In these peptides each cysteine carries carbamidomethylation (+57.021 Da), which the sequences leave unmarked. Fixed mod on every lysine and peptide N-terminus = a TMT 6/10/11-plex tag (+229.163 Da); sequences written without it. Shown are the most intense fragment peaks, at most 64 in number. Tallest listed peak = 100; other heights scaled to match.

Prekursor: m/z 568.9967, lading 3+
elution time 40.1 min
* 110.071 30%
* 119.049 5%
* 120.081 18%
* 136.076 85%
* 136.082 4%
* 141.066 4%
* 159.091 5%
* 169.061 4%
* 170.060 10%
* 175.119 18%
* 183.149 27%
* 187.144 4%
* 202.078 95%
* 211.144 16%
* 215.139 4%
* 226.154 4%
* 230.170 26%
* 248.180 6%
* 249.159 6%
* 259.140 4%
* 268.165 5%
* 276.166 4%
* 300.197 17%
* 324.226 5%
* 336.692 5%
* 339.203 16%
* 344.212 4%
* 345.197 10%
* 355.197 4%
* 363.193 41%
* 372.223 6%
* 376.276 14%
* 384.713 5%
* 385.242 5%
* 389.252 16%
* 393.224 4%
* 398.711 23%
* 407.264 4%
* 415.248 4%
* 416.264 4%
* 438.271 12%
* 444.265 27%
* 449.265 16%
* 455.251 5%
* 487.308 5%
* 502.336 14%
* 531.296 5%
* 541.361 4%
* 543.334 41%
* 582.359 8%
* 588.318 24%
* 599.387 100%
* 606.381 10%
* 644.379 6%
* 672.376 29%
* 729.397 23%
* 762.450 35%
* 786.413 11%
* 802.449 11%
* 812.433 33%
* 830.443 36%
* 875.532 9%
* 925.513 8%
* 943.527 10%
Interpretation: DVVEGTLYPLLTR, probability 99%
Modifications: only the fixed ones
Calculated monoisotopic mass: 1703.9661 Da
Matched intensity: 61%
Residues whose order the peaks leave open: none
Ions assigned: Imm-Y at 136.08; y1 at 175.12; internal-PL-CO at 183.15; internal-TL-CO at 187.14; internal-PL at 211.14; internal-TL at 215.14; whole tag at 230.17; y2-NH3 at 259.14; y2 at 276.17; y5++ at 300.20; internal-PLL at 324.23; b1 at 345.20; y3-NH3 at 372.22; y3 at 389.25; y7++ at 438.27; b2 at 444.27; y4 at 502.34; b3 at 543.33; y5-NH3 at 582.36; y5 at 599.39; a4 at 644.38; b4 at 672.38; b5 at 729.40; y6 at 762.45; a6 at 802.45; b6-H2O at 812.43; b6 at 830.44; y7 at 875.53; b7-H2O at 925.51; b7 at 943.53

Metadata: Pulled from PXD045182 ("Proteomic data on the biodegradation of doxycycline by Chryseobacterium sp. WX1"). Species: Chryseobacterium sp. P567. Digestion protease: trypsin. Acquisition details: instrument Orbitrap Exploris 480, fragmentation HCD.